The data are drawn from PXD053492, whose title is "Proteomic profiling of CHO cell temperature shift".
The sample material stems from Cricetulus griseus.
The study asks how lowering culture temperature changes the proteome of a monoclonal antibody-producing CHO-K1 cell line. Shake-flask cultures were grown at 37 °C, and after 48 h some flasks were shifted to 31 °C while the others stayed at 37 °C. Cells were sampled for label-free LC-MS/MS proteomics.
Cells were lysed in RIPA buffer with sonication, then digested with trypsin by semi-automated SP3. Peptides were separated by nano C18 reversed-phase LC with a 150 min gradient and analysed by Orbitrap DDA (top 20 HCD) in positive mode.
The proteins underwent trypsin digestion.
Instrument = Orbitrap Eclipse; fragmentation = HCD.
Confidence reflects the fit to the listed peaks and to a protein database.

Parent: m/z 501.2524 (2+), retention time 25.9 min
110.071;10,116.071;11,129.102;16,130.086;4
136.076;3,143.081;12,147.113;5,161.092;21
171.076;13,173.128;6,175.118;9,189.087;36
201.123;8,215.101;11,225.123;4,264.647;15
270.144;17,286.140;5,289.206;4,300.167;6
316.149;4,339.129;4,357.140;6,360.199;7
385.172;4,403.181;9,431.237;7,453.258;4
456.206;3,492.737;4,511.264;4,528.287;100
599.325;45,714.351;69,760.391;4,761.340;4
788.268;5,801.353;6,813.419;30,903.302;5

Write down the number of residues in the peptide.
11 residues long.

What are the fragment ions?
175.118 y1, 360.199 y4, 431.237 y5, 528.287 y6, 264.647 y6^2+, 599.325 y7, 300.167 y7^2+, 714.351 y8, 813.419 y9, 189.087 b2, 403.181 b4, 511.264 y6-NH3, 171.076 b2-H2O, 270.144 b3-H2O, 385.172 b4-H2O, 456.206 b5-H2O, 161.092 a2, 492.737 prec-NH3^2+, 173.128 internal TV-CO, 201.123 internal TV, 215.101 internal VD, 286.140 internal VDA, 316.149 internal TVD

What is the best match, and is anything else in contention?
STVDAPAGAGR [99%]

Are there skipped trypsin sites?
No missed sites.

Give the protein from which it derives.
T-complex protein 1 subunit eta (Cct7, A0A8C2LPX1), residues 525 to 535 (other genes whose proteins hold it: 1).